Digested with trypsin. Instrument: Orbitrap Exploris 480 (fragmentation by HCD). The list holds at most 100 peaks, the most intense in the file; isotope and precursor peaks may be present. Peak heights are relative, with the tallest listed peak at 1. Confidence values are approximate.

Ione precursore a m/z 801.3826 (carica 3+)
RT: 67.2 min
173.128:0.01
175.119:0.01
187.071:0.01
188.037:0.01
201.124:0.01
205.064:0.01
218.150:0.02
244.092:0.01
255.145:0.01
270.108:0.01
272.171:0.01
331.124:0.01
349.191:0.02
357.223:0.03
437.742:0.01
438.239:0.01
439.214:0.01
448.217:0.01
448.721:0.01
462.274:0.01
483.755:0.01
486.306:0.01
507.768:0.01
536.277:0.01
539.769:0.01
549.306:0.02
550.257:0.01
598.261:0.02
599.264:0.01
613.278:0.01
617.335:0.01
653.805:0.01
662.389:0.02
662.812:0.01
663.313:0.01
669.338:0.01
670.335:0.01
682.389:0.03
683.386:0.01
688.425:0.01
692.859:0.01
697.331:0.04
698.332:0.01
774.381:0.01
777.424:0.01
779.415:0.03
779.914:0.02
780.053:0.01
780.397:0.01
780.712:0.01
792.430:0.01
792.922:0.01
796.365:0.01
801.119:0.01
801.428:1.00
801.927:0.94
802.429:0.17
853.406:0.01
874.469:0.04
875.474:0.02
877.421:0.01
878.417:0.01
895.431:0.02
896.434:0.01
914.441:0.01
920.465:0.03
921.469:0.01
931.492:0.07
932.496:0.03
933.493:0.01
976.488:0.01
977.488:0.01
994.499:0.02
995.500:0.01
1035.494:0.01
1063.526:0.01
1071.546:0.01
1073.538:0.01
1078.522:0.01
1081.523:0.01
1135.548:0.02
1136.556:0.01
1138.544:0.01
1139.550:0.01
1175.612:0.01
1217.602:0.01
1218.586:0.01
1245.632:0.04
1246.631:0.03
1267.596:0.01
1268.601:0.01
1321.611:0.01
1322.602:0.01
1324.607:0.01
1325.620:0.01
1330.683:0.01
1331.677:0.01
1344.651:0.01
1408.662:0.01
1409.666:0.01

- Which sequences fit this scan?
  VPTDHFPTVSGEGM(+15.99)GPDLSLMAK, 99%

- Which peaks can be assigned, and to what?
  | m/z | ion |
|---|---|
| 218.15 | y2 |
| 349.19 | y3 |
| 462.27 | y4 |
| 549.31 | y5 |
| 662.39 | y6 |
| 777.42 | y7 |
| 874.47 | y8 |
| 437.74 | y8^2+ |
| 931.49 | y9 |
| 1078.52 | y10 |
| 539.77 | y10^2+ |
| 1135.55 | y11 |
| 1321.61 | y13 |
| 853.41 | y17^2+ |
| 550.26 | b5 |
| 697.33 | b6 |
| 895.43 | b8 |
| 448.22 | b8^2+ |
| 994.50 | b9 |
| 1081.52 | b10 |
| 1138.54 | b11 |
| 1267.60 | b12 |
| 1324.61 | b13 |
| 662.81 | b13^2+ |
| 201.12 | y2-17 |
| 507.77 | y10-64^2+ |
| 1071.55 | y11-64 |
| 1344.65 | y14-64 |
| 796.37 | y16-17^2+ |
| 877.42 | b8-18 |
| 439.21 | b8-18^2+ |
| 976.49 | b9-18 |
| 1063.53 | b10-18 |
| 653.81 | b13-18^2+ |
| 669.34 | a6 |
| 780.05 | precursor-64^3+ |
| 187.07 | int GE |
| 205.06 | int GM(+15.99) |
| 244.09 | int GEG |
| 270.11 | int GPD |
| 331.12 | int SGEG |
| 598.26 | int PTDHF |
| 599.26 | int PTDHF iso1 |
| 663.31 | b13^2+ iso1 |
| 670.34 | a6 iso1 |
| 698.33 | b6 iso1 |
| 875.47 | y8 iso1 |
| 878.42 | b8-18 iso1 |
| 896.43 | b8 iso1 |
| 932.50 | y9 iso1 |
| 933.49 | y9 iso2 |
| 977.49 | b9-18 iso1 |
| 995.50 | b9 iso1 |
| 1136.56 | y11 iso1 |
| 1139.55 | b11 iso1 |
| 1268.60 | b12 iso1 |
| 1325.62 | b13 iso1 |